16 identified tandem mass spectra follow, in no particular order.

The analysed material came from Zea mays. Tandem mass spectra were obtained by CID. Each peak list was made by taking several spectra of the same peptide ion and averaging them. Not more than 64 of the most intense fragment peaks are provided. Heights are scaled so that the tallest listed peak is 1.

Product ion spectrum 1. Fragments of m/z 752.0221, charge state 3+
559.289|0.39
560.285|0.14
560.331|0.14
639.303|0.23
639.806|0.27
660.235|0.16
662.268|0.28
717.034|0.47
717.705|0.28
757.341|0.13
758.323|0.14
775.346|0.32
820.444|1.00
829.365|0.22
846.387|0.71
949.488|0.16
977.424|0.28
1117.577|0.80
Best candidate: ENAEFALAMC[Carbamidomethyl]PAEPYVLSGGK [probable]
Elemental formula: C99H152N24O32S2
Calculated mass: 2253.0446 Da
Explained intensity: 83%
Interpreted peaks: 559.29 = y11++, 560.33 = y6, 639.30 = y12++, 639.81 = y12++ isotope, 662.27 = b6, 757.34 = b7-H2O, 758.32 = b7-NH3, 775.35 = b7, 820.44 = y8, 829.37 = b8-NH3, 846.39 = b8, 949.49 = y9, 977.42 = b9, 1117.58 = y11

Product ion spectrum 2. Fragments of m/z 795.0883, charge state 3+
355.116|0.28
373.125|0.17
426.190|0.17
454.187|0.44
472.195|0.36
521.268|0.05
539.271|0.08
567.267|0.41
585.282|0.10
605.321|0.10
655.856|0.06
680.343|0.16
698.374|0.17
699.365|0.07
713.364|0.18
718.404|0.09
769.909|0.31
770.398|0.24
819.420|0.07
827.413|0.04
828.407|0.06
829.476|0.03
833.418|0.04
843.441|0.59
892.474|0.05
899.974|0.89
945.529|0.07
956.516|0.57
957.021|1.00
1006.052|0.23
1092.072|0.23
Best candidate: EAGDVILFIDEVHNLIGSGTVGK [secure]
Elemental formula: C106H171N27O35
Calculated mass: 2382.2431 Da
Explained intensity: 89%
Interpreted peaks: 355.12 = b4-H2O, 373.13 = b4, 454.19 = b5-H2O, 472.20 = b5, 567.27 = b6-H2O, 585.28 = b6, 605.32 = y7, 655.86 = y13++, 680.34 = b7-H2O, 698.37 = b7, 713.36 = y14++, 718.40 = y8, 769.91 = y15++, 827.41 = b8-H2O, 833.42 = b15++, 843.44 = y16++, 899.97 = y17++, 945.53 = y10, 956.52 = y18++, 957.02 = y18++ isotope, 1006.05 = y19++, 1092.07 = y21++

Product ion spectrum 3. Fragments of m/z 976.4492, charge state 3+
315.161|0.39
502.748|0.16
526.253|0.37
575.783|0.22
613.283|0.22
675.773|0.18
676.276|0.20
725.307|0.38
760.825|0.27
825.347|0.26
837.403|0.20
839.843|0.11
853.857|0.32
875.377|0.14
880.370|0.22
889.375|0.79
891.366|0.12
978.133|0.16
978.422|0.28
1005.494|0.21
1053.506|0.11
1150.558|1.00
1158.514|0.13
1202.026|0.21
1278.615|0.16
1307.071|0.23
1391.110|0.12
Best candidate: FAHQDEYDSSIGVAEGAPPELTSPNPAQ [probable]
Elemental formula: C127H187N33O47
Calculated mass: 2926.3257 Da
Explained intensity: 73%
Interpreted peaks: 315.16 = y3, 526.25 = y5, 613.28 = y6, 675.77 = b12++, 676.28 = b12++ isotope, 725.31 = b13++, 760.83 = b14++, 825.35 = b15++, 853.86 = b16++, 880.37 = b17-H2O++, 889.38 = b17++, 1053.51 = y10, 1150.56 = y11, 1278.62 = y13, 1307.07 = b25++, 1391.11 = b27++

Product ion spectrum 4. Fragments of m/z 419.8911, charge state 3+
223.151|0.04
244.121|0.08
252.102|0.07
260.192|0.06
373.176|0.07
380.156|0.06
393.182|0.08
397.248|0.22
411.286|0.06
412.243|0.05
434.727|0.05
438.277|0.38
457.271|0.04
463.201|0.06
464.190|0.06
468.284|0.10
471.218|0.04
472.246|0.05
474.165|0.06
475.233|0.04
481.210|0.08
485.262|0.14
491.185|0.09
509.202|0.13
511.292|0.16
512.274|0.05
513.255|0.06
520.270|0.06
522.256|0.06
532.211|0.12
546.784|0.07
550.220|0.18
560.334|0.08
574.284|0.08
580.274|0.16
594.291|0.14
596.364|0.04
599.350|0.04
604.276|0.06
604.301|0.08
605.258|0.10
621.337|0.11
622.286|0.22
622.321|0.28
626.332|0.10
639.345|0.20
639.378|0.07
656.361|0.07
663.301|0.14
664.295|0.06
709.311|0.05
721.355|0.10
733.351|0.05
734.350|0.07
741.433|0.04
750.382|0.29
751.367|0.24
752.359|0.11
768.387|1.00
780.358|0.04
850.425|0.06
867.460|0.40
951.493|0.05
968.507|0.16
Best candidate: FAATVEQNHLK [secure]
Elemental formula: C56H88N16O17
Calculated mass: 1256.6513 Da
Explained intensity: 50%
Interpreted peaks: 244.12 = internal-AAT, 252.10 = internal-NH, 260.19 = y2, 373.18 = b4-H2O, 380.16 = internal-QNH, 397.25 = y3, 471.22 = internal-VEQN, 472.25 = b5-H2O, 509.20 = internal-EQNH, 511.29 = y4, 520.27 = y9++, 546.78 = y10-H2O++, 622.32 = y5-NH3, 639.35 = y5, 750.38 = y6-H2O, 751.37 = y6-NH3, 752.36 = y6-NH3 isotope, 768.39 = y6, 850.43 = y7-NH3, 867.46 = y7, 968.51 = y8

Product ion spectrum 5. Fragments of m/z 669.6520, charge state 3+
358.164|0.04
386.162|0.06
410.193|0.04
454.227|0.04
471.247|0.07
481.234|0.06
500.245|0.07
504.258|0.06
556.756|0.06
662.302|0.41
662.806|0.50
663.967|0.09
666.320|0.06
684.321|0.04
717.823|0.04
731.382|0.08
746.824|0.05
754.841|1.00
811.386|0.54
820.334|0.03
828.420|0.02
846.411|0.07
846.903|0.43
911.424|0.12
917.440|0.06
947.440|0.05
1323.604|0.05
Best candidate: GGAEALGQPDGHAN[Deamidated]GAVVEEK [probable]
Elemental formula: C83H131N25O33
Calculated mass: 2005.9341 Da
Explained intensity: 90%
Interpreted peaks: 358.16 = a5, 386.16 = b5, 481.23 = b6-H2O, 504.26 = y4, 662.30 = y13++, 662.81 = y13++ isotope, 663.97 = precursor-NH3+++, 666.32 = b8-H2O, 684.32 = b8, 717.82 = y14-NH3++, 731.38 = y7, 754.84 = y15++, 811.39 = y16++, 846.41 = y8, 846.90 = y17++, 911.42 = y18++, 917.44 = y9, 1323.60 = y13

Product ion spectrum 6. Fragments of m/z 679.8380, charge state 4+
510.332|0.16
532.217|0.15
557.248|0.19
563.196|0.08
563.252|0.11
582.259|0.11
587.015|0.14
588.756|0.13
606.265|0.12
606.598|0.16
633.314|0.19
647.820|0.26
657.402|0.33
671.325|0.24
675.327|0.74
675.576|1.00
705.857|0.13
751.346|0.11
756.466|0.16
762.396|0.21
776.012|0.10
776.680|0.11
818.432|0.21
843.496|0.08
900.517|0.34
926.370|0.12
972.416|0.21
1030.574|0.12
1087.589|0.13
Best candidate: EGPC[Carbamidomethyl]HYLSHLIGHEGEGSVFHIIK [probable]
Elemental formula: C122H182N34O35S
Calculated mass: 2715.3228 Da
Explained intensity: 68%
Interpreted peaks: 510.33 = y4, 532.22 = b9-H2O++, 563.20 = b5-H2O, 563.25 = b15+++, 588.76 = b10-H2O++, 606.27 = b16+++, 606.60 = b16+++ isotope, 633.31 = y22++++, 657.40 = y5, 675.33 = precursor-H2O++++, 675.58 = precursor-NH3++++, 751.35 = b13++, 756.47 = y6, 818.43 = y15++, 843.50 = y7, 900.52 = y8, 926.37 = b8-H2O

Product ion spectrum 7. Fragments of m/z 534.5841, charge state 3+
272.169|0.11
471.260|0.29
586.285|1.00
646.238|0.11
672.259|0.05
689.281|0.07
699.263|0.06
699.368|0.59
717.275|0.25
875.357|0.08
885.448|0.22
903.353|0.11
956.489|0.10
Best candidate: GGEEC[Carbamidomethyl]LAWLDAQPR [probable]
Elemental formula: C68H104N20O23S
Calculated mass: 1600.7304 Da
Explained intensity: 98%
Interpreted peaks: 272.17 = y2, 471.26 = y4, 586.29 = y5, 646.24 = b6, 689.28 = a7, 699.26 = b7-H2O, 699.37 = y6, 717.28 = b7, 875.36 = a8, 885.45 = y7, 903.35 = b8, 956.49 = y8

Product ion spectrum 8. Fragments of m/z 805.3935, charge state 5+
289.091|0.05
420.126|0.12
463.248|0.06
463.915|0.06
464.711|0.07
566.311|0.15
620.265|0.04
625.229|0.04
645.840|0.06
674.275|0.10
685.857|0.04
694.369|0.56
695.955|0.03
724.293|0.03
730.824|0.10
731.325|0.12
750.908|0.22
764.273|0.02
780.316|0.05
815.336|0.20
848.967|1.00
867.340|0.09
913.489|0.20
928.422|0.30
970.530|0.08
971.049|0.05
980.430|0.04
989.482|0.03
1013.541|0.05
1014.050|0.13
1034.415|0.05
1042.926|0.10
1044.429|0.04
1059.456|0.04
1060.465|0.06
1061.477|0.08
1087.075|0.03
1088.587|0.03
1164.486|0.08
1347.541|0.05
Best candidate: GFC[Carbamidomethyl]HELAIMC[Carbamidomethyl]QISGMDFSLEPVLPPVTARPEHVER [probable]
Elemental formula: C176H276N48O52S4
Calculated mass: 4021.9311 Da
Explained intensity: 78%
Interpreted peaks: 289.09 = internal-C[Carbamidomethyl]Q, 420.13 = internal-MC[Carbamidomethyl]Q, 463.25 = y12+++, 464.71 = b8++, 566.31 = y15+++, 645.84 = y11++, 674.28 = b11++, 685.86 = y12-NH3++, 694.37 = y12++, 730.82 = b12++, 731.33 = b12++ isotope, 750.91 = y13++, 815.34 = b7, 848.97 = y15++, 913.49 = y16++, 928.42 = b8, 1013.54 = y18++, 1034.42 = b18-NH3++, 1042.93 = b18++, 1059.46 = b9, 1087.08 = y19++, 1347.54 = b11

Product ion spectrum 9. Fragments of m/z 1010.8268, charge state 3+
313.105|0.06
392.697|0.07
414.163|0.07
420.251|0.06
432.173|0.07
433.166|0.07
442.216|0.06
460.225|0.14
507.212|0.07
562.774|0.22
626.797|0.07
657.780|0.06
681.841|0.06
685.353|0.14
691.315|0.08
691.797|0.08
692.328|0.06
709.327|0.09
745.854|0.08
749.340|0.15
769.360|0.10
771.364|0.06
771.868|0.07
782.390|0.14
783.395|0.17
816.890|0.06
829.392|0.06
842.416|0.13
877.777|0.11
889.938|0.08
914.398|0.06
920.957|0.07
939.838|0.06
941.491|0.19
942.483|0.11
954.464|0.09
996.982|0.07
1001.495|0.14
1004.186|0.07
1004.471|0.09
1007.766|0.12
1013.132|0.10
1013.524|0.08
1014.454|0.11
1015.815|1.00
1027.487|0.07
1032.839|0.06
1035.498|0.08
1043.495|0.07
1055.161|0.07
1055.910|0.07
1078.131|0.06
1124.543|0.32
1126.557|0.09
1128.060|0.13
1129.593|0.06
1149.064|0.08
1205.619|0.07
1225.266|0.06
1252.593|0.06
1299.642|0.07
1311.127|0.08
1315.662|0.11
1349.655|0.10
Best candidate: GDSATPVTLVTSTMQAAFQPGSTPPQPGMR [probable]
Elemental formula: C129H208N36O44S2
Calculated mass: 3029.4587 Da
Explained intensity: 32%
Interpreted peaks: 313.11 = b4-H2O, 414.16 = b5-H2O, 432.17 = b5, 442.22 = y8++, 460.23 = y4, 562.77 = y11++, 626.80 = y12++, 685.35 = y6, 691.32 = y13-H2O++, 691.80 = y13-NH3++, 771.36 = y15++, 771.87 = y15++ isotope, 782.39 = y7, 842.42 = b9, 941.49 = b10, 942.48 = b10 isotope, 1027.49 = y10, 1124.54 = y11, 1129.59 = b12, 1252.59 = y12

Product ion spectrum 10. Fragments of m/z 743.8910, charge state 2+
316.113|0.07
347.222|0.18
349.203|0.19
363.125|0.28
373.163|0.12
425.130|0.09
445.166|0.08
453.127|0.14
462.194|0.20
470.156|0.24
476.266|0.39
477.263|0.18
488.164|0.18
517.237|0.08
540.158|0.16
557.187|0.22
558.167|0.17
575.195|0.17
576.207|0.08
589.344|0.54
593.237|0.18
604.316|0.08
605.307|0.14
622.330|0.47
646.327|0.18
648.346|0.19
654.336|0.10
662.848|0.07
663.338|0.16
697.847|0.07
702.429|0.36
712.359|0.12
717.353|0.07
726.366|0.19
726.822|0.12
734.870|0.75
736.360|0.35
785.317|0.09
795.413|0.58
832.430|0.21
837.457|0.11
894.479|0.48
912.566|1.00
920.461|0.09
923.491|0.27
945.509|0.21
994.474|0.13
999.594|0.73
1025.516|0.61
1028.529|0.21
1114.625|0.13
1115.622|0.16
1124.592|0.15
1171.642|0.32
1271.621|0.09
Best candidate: GSGNGDSPLLLESIK [secure]
Elemental formula: C63H107N17O24
Calculated mass: 1485.7675 Da
Explained intensity: 49%
Interpreted peaks: 316.11 = b4, 347.22 = y3, 470.16 = b6-H2O, 476.27 = y4, 477.26 = y4 isotope, 488.16 = b6, 557.19 = b7-H2O, 558.17 = b7-NH3, 575.20 = b7, 576.21 = b7 isotope, 589.34 = y5, 662.85 = y13-H2O++, 663.34 = y13-NH3++, 702.43 = y6, 734.87 = precursor-H2O++, 785.32 = b9, 912.57 = y8, 994.47 = b11-NH3, 999.59 = y9, 1114.63 = y10, 1115.62 = y10 isotope, 1171.64 = y11

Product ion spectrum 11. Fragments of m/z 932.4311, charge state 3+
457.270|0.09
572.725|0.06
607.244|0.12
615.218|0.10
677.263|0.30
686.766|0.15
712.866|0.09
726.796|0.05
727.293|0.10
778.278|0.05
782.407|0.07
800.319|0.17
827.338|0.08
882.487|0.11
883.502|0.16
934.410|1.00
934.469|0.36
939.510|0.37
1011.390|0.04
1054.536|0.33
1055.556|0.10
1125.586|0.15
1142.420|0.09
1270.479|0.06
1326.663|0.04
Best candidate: EESHGEGGDLMAGTVEAADGPSAAVAAAPK [probable]
Elemental formula: C115H183N33O46S
Calculated mass: 2794.2716 Da
Explained intensity: 49%
Interpreted peaks: 457.27 = y5, 607.24 = b12++, 677.26 = b14-H2O++, 712.87 = y16++, 726.80 = b15-H2O++, 800.32 = b16++, 882.49 = y10, 939.51 = y11, 1011.39 = b10, 1054.54 = y12, 1055.56 = y12 isotope, 1125.59 = y13, 1142.42 = b11, 1270.48 = b13

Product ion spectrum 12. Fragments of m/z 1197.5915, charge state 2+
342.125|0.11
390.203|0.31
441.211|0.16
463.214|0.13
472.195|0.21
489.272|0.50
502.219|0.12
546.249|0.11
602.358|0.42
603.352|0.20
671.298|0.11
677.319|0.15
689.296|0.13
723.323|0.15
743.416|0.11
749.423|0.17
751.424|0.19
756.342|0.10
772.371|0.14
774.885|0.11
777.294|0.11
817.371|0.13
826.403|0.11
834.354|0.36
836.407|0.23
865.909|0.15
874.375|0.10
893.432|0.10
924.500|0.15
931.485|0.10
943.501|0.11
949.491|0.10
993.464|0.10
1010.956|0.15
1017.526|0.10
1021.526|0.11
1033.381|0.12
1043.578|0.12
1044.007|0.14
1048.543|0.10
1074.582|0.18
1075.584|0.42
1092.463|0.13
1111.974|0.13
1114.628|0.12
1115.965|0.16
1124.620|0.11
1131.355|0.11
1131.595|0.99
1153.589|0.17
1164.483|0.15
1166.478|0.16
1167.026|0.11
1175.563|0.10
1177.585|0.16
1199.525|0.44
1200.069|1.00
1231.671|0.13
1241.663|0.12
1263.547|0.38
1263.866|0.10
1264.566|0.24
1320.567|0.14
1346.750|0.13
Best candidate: FGSAQDVEGC[Carbamidomethyl]LVGPDIFIVQSR [probable]
Elemental formula: C105H164N28O34S
Calculated mass: 2393.1685 Da
Explained intensity: 38%
Interpreted peaks: 390.20 = y3, 472.20 = internal-QDVE, 489.27 = y4, 602.36 = y5, 603.35 = y5 isotope, 749.42 = y6, 834.35 = b8, 836.41 = y15-H2O++, 1033.38 = b10-H2O, 1074.58 = y9, 1131.60 = y10, 1164.48 = b11, 1263.55 = b12, 1264.57 = b12 isotope, 1320.57 = b13

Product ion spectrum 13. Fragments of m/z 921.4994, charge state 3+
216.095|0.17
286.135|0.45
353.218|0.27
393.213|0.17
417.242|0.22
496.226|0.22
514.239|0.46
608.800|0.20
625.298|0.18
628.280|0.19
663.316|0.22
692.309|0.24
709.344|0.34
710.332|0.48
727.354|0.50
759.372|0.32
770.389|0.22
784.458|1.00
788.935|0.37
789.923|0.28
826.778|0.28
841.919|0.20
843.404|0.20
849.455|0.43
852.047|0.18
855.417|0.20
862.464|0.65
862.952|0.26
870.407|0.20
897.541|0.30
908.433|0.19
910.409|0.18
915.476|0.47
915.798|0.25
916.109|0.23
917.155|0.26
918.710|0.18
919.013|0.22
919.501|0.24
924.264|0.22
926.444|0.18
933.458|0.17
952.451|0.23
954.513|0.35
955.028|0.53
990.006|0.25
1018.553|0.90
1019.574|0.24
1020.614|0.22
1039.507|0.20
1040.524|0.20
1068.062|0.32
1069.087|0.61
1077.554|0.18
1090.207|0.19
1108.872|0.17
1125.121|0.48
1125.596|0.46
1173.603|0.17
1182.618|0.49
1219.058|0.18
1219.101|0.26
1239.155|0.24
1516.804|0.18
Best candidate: EGVLDNVQAIFGVHVDTALPVGLVGSR [probable]
Elemental formula: C123H200N34O38
Calculated mass: 2761.4763 Da
Explained intensity: 62%
Interpreted peaks: 286.14 = b3, 393.21 = internal-GVHV, 417.24 = internal-IFGV, 496.23 = b5-H2O, 514.24 = b5, 628.28 = b6, 709.34 = b7-H2O, 710.33 = b7-NH3, 727.35 = b7, 784.46 = y8, 788.94 = y16++, 789.92 = b15++, 855.42 = b8, 862.46 = y17++, 862.95 = y17++ isotope, 897.54 = y9, 908.43 = b9-H2O, 915.48 = precursor-H2O+++, 915.80 = precursor-NH3+++, 919.01 = y18++, 919.50 = y18++ isotope, 926.44 = b9, 933.46 = b18++, 954.51 = y19++, 955.03 = y19++ isotope, 990.01 = b19++, 1018.55 = y20++, 1039.51 = b10, 1040.52 = b10 isotope, 1068.06 = y21++, 1125.12 = y22++, 1173.60 = y23-H2O++, 1182.62 = y23++, 1239.16 = y24++

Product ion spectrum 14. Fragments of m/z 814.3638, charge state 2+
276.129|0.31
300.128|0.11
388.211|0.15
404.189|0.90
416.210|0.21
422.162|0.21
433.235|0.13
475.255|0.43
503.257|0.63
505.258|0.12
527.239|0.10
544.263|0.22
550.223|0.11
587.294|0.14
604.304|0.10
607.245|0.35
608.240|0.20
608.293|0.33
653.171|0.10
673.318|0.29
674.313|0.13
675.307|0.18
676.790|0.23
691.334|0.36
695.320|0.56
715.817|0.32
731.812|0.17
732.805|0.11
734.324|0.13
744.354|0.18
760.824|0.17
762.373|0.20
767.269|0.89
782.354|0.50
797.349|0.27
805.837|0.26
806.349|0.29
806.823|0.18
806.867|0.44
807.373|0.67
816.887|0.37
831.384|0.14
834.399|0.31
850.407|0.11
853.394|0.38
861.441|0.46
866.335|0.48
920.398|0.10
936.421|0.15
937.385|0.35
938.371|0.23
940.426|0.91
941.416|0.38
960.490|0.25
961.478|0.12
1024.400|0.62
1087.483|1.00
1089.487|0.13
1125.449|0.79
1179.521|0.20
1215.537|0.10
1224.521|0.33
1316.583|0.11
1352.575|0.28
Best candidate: FQQVTSAVC[Carbamidomethyl]GQDC[Carbamidomethyl]K [secure]
Elemental formula: C66H106N20O24S2
Calculated mass: 1626.7130 Da
Explained intensity: 50%
Interpreted peaks: 276.13 = b2, 404.19 = b3, 416.21 = internal-QVTS, 422.16 = y3, 475.26 = a4, 503.26 = b4, 550.22 = y4, 604.30 = b5, 607.25 = y5, 608.24 = y5 isotope, 673.32 = b6-H2O, 674.31 = b6-NH3, 676.79 = y12++, 691.33 = b6, 731.81 = y13-H2O++, 744.35 = b7-H2O, 762.37 = b7, 767.27 = y6, 805.84 = precursor-NH3++, 806.35 = precursor-NH3++ isotope, 861.44 = b8, 866.34 = y7, 937.39 = y8, 1024.40 = y9, 1125.45 = y10, 1224.52 = y11, 1352.58 = y12

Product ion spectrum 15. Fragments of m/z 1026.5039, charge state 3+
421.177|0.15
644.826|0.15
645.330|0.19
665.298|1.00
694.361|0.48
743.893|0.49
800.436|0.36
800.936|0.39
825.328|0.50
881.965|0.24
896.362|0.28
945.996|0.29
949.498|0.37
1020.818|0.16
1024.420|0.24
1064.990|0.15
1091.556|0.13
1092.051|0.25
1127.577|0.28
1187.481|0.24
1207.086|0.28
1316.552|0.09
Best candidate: ERPQPDLLPQNVVLYQYQAC[Carbamidomethyl]PFC[Carbamidomethyl]NK [secure]
Elemental formula: C137H209N37O40S2
Calculated mass: 3076.4899 Da
Explained intensity: 95%
Interpreted peaks: 421.18 = y3, 644.83 = b11++, 645.33 = b11++ isotope, 665.30 = y5, 694.36 = b12++, 743.89 = b13++, 800.44 = b14++, 800.94 = b14++ isotope, 825.33 = y6, 881.97 = b15++, 896.36 = y7, 946.00 = b16++, 949.50 = b8, 1020.82 = precursor-NH3+++, 1024.42 = y8, 1064.99 = y17++, 1091.56 = b18++, 1092.05 = b18++ isotope, 1187.48 = y9, 1207.09 = b20++

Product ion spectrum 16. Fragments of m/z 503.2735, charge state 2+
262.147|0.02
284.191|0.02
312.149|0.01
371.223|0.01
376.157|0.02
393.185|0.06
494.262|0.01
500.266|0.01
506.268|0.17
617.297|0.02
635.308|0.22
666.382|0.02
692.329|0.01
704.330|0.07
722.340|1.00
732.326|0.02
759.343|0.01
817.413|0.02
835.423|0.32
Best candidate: GLISEIMSR [secure]
Elemental formula: C42H76N12O14S
Calculated mass: 1004.5325 Da
Explained intensity: 96%
Interpreted peaks: 262.15 = y2, 284.19 = b3, 371.22 = b4, 376.16 = y3-NH3, 393.19 = y3, 494.26 = precursor-H2O++, 500.27 = b5, 506.27 = y4, 617.30 = y5-H2O, 635.31 = y5, 704.33 = y6-H2O, 722.34 = y6, 817.41 = y7-H2O, 835.42 = y7